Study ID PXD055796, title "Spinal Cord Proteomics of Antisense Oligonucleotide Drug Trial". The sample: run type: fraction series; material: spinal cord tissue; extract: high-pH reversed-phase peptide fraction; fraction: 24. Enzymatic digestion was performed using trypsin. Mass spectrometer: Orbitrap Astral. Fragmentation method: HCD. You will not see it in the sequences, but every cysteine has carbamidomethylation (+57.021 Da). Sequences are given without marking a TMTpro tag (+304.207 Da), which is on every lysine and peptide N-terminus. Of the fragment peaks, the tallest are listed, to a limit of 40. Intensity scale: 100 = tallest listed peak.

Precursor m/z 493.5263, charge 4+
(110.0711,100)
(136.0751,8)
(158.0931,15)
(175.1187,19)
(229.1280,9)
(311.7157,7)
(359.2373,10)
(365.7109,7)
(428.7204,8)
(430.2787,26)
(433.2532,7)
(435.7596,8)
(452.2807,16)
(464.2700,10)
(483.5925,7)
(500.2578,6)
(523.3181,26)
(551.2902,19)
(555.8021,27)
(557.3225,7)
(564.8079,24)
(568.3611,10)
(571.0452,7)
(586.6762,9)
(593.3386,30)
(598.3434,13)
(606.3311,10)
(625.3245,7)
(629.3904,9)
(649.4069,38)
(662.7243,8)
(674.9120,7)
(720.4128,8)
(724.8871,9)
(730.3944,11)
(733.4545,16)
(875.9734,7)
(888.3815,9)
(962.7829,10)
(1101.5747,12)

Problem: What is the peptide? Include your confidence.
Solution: FAPLHGGGSLHYALAR
P(correct): 0.99

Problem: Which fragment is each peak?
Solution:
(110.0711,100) [imm H]
(136.0751,8) [imm Y]
(158.0931,15) [y1-NH3]
(175.1187,19) [y1]
(229.1280,9) [y2-NH3]
(311.7157,7) [unassigned]
(359.2373,10) [y3]
(365.7109,7) [unassigned]
(428.7204,8) [unassigned]
(430.2787,26) [y4]
(433.2532,7) [unassigned]
(435.7596,8) [b5^2+]
(452.2807,16) [b1]
(464.2700,10) [b6^2+]
(483.5925,7) [y14^3+]
(500.2578,6) [unassigned]
(523.3181,26) [b2]
(551.2902,19) [y11^2+]
(555.8021,27) [b9-H2O^2+]
(557.3225,7) [unassigned]
(564.8079,24) [b9^2+]
(568.3611,10) [unassigned]
(571.0452,7) [unassigned]
(586.6762,9) [unassigned]
(593.3386,30) [y5]
(598.3434,13) [unassigned]
(606.3311,10) [unassigned]
(625.3245,7) [unassigned]
(629.3904,9) [unassigned]
(649.4069,38) [unassigned]
(662.7243,8) [unassigned]
(674.9120,7) [unassigned]
(720.4128,8) [unassigned]
(724.8871,9) [y14^2+]
(730.3944,11) [y6]
(733.4545,16) [b4]
(875.9734,7) [unassigned]
(888.3815,9) [unassigned]
(962.7829,10) [unassigned]
(1101.5747,12) [y11]

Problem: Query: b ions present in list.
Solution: b1, b2, b4, b5, b6 and b9.

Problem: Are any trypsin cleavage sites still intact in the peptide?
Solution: None present.